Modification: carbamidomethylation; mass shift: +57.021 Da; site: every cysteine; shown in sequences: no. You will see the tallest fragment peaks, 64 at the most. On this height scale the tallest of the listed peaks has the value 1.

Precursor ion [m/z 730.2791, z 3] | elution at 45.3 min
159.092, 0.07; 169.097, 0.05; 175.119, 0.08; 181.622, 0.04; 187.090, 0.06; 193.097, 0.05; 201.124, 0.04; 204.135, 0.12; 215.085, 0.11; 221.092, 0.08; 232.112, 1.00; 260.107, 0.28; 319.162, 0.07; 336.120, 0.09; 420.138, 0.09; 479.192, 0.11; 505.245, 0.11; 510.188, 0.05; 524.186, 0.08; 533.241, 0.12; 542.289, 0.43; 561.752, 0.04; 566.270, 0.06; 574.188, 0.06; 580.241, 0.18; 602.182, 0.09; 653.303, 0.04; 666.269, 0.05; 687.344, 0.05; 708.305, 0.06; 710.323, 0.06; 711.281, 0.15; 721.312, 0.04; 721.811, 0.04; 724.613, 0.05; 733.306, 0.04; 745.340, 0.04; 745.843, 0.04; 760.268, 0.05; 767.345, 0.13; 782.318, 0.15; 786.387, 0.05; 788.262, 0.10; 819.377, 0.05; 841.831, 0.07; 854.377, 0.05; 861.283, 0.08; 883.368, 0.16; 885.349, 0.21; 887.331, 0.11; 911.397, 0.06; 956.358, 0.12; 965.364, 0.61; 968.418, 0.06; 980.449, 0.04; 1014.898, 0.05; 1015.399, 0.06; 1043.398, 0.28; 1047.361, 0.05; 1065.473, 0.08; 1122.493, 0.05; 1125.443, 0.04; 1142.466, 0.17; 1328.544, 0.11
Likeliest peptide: CVCSCGHWVCTAMTCDGK (very strong)
Molecular formula: C85H133N27O29S6
Mass error: +3.1 ppm
Matched intensity: 61%
Bonds covered: 15 of 17
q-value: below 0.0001
Observed mass: 2187.815 Da
Residues the ladder does not order: C5-G6, G17-K18
Interpreted peaks: 159.092 is W immonium, 204.135 is y2, 232.112 is a2, 260.107 is b2, 319.162 is y3, 420.138 is b3, 479.192 is y4, 524.186 is b8^2, 580.241 is y5, 711.281 is y6, 733.306 is y12^2, 782.318 is y7, 841.831 is y14^2, 861.283 is b7, 883.368 is y8, 885.349 is y15^2, 956.358 is y16-18^2, 965.364 is y16^2, 1014.898 is y17^2, 1015.399 is y17^2+i, 1043.398 is y9, 1047.361 is b8, 1125.443 is y10-17, 1142.466 is y10, 1328.544 is y11

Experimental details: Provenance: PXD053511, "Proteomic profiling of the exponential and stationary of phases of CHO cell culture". Organism(s): Cricetulus griseus. Experimental condition: strain: CHO-K1GS (non-antibody producing); material: cell pellet; medium: CD FortiCHO with 4 mM L-glutamine; treatment: cycloheximide before harvest; dose: 100 µg/ml for 5 min; time: 96 h (exponential phase). Protease for the digest: trypsin. Spectra from Orbitrap Eclipse, fragmentation method HCD.